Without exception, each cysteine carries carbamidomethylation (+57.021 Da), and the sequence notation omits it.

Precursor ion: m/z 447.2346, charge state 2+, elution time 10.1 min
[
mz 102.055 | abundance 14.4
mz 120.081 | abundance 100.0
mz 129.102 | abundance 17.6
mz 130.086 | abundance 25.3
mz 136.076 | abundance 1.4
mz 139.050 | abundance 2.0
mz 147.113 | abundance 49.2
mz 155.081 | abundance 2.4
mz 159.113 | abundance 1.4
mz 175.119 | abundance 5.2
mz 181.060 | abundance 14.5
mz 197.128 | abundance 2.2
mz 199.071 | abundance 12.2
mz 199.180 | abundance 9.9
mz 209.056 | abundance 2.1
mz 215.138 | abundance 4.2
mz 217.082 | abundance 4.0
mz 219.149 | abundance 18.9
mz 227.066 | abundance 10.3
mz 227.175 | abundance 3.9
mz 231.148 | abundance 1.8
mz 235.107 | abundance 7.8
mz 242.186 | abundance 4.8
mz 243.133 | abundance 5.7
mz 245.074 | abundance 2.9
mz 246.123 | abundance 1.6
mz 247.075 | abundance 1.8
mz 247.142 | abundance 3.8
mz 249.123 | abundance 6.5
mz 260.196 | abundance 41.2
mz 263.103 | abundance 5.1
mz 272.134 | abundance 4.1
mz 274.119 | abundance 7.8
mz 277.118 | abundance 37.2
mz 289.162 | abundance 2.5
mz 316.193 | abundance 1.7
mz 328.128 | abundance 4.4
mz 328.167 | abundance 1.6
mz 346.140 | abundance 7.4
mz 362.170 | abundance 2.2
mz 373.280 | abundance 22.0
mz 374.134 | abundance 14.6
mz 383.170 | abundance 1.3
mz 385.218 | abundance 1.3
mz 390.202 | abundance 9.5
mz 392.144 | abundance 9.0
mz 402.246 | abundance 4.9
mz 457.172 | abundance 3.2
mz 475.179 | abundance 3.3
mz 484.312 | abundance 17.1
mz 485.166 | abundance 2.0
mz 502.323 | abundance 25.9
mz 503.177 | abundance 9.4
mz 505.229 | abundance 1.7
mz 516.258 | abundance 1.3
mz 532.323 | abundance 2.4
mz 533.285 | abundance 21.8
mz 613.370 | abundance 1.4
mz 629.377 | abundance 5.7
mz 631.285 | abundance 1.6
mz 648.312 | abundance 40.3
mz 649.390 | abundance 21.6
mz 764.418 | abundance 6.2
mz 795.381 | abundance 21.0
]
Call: EDFEILK (low, 50%); EDFEIIK (low, 50%)
Mass alone cannot separate the I and L versions.
Neutral mass: 892.455 Da
Fragment matches (top candidate): a1 (102.055), immonium F (120.081), y1-H2O (129.102), y1-NH3 (130.086), y1 (147.113), int. IL-CO (199.180), int. EI-CO (215.138), a2 (217.082), b2-H2O (227.066), int. IL (227.175), int. DF-CO (235.107), y2-H2O (242.186), int. EI (243.133), b2 (245.074), int. FE-CO (249.123), y2 (260.196), int. DF (263.103), int. FE (277.118), y5-H2O 2+ (316.193), y3 (373.280), b3-H2O (374.134), int. FEI (390.202), b3 (392.144), y4-H2O (484.312), y4 (502.323), b4-H2O (503.177), int. DFEI (505.229), y5 (649.390), y6 (764.418)

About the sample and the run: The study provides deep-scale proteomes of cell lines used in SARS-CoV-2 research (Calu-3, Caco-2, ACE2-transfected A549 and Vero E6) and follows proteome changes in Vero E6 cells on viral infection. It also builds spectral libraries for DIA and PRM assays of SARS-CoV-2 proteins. The peptides come from proteins digested with trypsin. Instrument for these spectra: Orbitrap Fusion Lumos.